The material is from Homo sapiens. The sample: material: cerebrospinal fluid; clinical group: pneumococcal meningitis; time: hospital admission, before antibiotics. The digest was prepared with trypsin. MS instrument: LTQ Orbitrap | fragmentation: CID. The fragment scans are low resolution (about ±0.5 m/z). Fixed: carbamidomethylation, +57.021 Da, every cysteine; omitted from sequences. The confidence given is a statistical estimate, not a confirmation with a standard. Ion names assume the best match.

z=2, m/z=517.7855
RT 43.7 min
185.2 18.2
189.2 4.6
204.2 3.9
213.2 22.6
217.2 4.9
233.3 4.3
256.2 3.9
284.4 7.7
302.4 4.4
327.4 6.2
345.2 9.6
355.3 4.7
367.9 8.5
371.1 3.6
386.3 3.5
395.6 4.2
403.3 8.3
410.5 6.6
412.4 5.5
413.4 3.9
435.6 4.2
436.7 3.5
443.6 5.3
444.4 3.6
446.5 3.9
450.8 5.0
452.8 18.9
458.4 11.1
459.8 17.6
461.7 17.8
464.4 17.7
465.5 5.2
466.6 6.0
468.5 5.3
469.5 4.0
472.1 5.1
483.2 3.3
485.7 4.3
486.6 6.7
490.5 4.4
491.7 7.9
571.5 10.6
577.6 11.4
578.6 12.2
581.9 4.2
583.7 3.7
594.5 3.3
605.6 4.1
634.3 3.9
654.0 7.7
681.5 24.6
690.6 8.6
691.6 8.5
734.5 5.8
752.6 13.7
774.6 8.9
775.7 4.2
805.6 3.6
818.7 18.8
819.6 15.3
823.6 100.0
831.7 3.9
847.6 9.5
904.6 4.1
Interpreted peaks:
* 464.4 = y4
* 577.6 = y5
* 690.6 = y6
* 818.7 = y8
* 217.2 = b2
* 345.2 = b4
* 458.4 = b5
* 571.5 = b6
* 831.7 = b8
* 446.5 = y4-H2O
* 256.2 = b3-H2O
* 189.2 = a2
* 465.5 = y4 isotope
Sequence: DTGALLFIGK
How sure: 98%
Calculated mass: 1033.5808 Da | Share of listed intensity explained: 19% | Backbone bonds with an ion: 5 of 9 | Termini: one end was not made by the enzyme | Stretches of unproven order: D1-T2, G3-A4, F7-I8, G9-K10